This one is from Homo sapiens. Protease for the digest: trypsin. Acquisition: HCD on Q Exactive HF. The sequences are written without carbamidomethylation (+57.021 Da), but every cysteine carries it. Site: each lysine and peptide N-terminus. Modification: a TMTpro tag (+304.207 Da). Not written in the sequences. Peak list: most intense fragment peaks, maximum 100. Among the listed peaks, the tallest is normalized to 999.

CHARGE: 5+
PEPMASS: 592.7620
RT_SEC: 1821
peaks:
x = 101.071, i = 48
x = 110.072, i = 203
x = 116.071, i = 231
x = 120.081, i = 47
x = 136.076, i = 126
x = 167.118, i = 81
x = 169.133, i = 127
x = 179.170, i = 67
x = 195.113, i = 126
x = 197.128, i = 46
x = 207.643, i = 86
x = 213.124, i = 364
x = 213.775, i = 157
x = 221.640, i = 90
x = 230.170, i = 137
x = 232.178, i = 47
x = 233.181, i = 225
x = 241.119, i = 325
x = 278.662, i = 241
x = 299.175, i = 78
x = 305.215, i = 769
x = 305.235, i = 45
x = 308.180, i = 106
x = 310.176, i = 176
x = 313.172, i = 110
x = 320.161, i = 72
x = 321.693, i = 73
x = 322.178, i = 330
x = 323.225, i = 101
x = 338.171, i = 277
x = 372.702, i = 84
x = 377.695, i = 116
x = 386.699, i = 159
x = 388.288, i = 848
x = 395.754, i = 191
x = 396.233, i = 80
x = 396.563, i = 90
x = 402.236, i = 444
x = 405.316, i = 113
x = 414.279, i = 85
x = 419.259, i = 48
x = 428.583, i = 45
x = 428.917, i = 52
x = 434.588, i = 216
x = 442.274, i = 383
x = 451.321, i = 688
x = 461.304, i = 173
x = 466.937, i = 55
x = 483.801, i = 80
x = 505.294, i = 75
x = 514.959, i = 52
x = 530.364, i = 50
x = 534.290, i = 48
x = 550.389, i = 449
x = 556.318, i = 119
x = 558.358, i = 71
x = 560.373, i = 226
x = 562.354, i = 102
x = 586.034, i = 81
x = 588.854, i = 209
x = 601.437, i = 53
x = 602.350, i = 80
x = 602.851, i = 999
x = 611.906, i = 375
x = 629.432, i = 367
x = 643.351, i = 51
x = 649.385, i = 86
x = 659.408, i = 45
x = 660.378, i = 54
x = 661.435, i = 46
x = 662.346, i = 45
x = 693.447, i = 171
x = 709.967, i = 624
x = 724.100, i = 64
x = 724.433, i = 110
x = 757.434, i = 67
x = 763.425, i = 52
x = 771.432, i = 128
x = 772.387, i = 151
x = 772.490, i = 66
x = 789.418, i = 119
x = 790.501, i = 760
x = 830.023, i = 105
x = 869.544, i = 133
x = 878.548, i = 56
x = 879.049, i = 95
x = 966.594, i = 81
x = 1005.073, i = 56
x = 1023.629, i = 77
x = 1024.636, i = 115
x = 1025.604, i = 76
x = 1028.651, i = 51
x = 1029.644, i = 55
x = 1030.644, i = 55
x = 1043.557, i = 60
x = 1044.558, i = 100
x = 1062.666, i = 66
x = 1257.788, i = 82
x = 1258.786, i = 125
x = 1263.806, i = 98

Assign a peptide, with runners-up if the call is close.
  HNSEKPPE[+14.0157]PVKPE[+14.0157]VK [0.85]

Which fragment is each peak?
451.32 (y1); 550.39 (y2); 693.45 (y3); 790.50 (y4); 395.75 (y4 2+); 611.91 (y5 2+); 661.44 (y6 2+); 709.97 (y7 2+); 830.02 (y9 2+); 878.55 (y10 2+); 586.03 (y10 3+); 442.27 (b1); 221.64 (b1 2+); 556.32 (b2); 278.66 (b2 2+); 643.35 (b3); 322.18 (b3 2+); 772.39 (b4); 386.70 (b4 2+); 602.85 (b5 2+); 402.24 (b5 3+); 434.59 (b6 3+); 466.94 (b7 3+); 771.43 (b8 2+); 724.10 (b11 3+); 772.49 (y4-H2O); 869.54 (y10-H2O 2+); 313.17 (b3-H2O 2+); 377.70 (b4-H2O 2+); 414.28 (a1); 167.12 (internal PP-CO); 169.13 (internal PV-CO); 195.11 (internal PP); 197.13 (internal PV); 213.12 (internal PE[+14.0157]-CO); 241.12 (internal PE[+14.0157]); 320.16 (internal PPE[+14.0157]-H2O); 338.17 (internal PPE[+14.0157]); 530.36 (internal KP); 534.29 (internal PPE[+14.0157]PV); 562.35 (internal EK); 629.43 (internal PVK); 649.39 (internal SEK); 659.41 (internal EKP); 763.43 (internal NSEK); 966.59 (internal PPE[+14.0157]PVK); 110.07 (immonium H); 305.22 (cleaved tag); 724.43 (b11 3+ M+1); 879.05 (y10 2+ M+1)

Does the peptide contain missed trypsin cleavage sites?
The peptide contains none.